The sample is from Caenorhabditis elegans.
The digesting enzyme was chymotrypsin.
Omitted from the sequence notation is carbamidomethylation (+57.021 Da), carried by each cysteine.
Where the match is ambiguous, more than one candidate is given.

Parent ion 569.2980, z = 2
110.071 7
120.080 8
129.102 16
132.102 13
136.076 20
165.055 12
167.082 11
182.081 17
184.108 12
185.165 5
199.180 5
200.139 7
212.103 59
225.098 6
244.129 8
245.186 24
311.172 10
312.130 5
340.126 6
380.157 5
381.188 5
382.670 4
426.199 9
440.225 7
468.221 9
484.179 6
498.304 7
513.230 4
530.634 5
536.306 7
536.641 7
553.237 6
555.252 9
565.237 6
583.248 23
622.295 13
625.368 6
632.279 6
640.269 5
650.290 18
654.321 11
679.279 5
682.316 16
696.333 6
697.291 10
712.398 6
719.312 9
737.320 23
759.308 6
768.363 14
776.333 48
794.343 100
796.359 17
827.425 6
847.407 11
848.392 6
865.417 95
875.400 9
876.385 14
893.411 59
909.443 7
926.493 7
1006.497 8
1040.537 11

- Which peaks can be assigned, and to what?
  y1 +L	132.10
y2 +L	245.19
y6	625.37
y7 +S	712.40
y8 +D	827.43
y9 +V	926.49
y10 +N	1040.54
b2 +PN	212.10
b3 +V	311.17
b4 +D	426.20
b5 +S	513.23
b6 +H	650.29
b7 +S	737.32
b8 +G	794.34
b9 +V	893.41
b10 +L	1006.50
b6-H2O	632.28
b7-H2O	719.31
b8-H2O	776.33
b9-H2O	875.40
b9-NH3	876.39
a2	184.11
a6	622.30
a9	865.42
int(SH)	225.10
int(SGV)	244.13
int(SHS)	312.13
int(DSH)	340.13
int(HSGV)	381.19
immonium H	110.07

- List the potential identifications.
  PNVDSHSGVLL [0.99]

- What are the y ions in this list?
  y1, y2, y6, y7, y8, y9 and y10.

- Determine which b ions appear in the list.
  b2, b3, b4, b5, b6, b7, b8, b9 and b10.

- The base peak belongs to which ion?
  m/z 794.343 represents b8, namely the first 8 residues (PNVDSHSG), charge 1+.